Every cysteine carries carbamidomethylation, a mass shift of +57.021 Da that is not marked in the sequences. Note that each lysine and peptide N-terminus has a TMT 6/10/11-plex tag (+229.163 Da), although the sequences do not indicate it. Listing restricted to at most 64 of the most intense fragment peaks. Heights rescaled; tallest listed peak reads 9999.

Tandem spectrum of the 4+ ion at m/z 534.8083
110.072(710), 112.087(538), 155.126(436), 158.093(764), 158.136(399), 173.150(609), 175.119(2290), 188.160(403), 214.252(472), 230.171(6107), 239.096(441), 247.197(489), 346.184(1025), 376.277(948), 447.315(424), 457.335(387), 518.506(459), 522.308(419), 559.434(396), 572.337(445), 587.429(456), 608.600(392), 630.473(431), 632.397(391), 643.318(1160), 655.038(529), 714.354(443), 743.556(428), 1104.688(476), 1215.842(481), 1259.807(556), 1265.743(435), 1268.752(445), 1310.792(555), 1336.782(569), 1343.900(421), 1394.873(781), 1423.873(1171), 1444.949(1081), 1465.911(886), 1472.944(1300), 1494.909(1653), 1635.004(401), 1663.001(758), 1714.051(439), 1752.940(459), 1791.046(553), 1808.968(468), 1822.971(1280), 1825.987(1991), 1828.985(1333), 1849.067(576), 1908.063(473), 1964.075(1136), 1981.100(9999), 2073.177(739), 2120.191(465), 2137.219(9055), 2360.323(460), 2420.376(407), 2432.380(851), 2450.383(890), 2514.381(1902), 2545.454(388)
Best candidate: GGKNSKYAPAEGNR
Estimated probability: 0.90
Mods: only the fixed ones; Elemental formula: C84[13C]12H157N24[15N]3O27; Theoretical neutral mass: 2135.2056 Da; Matched intensity: 20%; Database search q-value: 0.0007; From protein: E3 ubiquitin-protein ligase UHRF1 (UHRF1, Q96T88); Position in protein: 541-554; Residues the ladder does not order: G1-K6, P9-E11, G12-N13
Peak annotations: imm(R-NH3) = 112.087; y1-NH3 = 158.093; y1 = 175.119; whole tag = 230.171; y3 = 346.184; y6 = 643.318; y7 = 714.354; b6 = 1259.807; b11 = 1791.046

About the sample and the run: This one is from Homo sapiens. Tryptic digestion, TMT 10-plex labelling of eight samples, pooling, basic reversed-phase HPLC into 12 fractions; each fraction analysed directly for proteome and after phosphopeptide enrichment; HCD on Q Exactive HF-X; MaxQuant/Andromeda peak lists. Cleavage enzyme: trypsin. Instrument | Q Exactive HF-X. Note that fragments of known charge are reported as if singly charged.